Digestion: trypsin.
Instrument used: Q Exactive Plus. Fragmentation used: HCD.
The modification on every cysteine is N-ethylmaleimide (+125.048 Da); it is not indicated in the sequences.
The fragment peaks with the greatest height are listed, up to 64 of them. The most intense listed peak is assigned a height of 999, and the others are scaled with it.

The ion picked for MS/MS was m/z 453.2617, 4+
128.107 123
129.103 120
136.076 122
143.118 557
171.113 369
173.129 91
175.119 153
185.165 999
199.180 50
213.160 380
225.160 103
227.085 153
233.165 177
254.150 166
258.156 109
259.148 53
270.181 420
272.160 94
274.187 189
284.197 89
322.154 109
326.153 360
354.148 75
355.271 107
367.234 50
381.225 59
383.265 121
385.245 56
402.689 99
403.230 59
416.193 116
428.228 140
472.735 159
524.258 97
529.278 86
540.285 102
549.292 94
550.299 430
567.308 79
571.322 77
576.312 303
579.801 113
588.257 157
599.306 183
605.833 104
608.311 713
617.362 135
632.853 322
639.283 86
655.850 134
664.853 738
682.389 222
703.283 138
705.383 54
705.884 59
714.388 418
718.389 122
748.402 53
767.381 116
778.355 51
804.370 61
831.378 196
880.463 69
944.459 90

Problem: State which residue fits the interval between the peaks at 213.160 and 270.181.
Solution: The spacing of 57.021 matches glycine (G), whose residue mass is 57.021.

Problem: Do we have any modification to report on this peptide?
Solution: Yes. Modification entry: oxidation on M15.

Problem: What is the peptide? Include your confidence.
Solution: VLGIVLGTLIKDHEM(ox)R (secure)

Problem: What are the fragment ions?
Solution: {"LG-CO internal": 143.118, "LG internal": 171.113, "y1": 175.119, "a2": 185.165, "b2": 213.160, "LGT-H2O internal": 254.150, "y2-CH4SO": 258.156, "b3": 270.181, "LGT internal": 272.160, "LGI internal": 284.197, "y2": 322.154, "a4": 355.271, "b4": 383.265, "LGTL internal": 385.245, "y6 2+": 416.193, "y7 2+": 472.735, "y4-CH4SO": 524.258, "y8 2+": 529.278, "y10-CH4SO 2+": 576.312, "y9 2+": 579.801, "y4": 588.257, "y10-H2O 2+": 599.306, "y10 2+": 608.311, "y11-CH4SO 2+": 632.853, "y5-CH4SO": 639.283, "y11-H2O 2+": 655.850, "y11 2+": 664.853, "y12-CH4SO 2+": 682.389, "y5": 703.283, "y12-H2O 2+": 705.383, "y12-H2O 2+ M+1": 705.884, "y12 2+": 714.388, "y6-CH4SO": 767.381, "y6": 831.378, "y7-CH4SO": 880.463, "y7": 944.459}

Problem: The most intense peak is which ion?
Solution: m/z 185.165 = a2; the first 2 residues (VL), charge 1+, minus CO.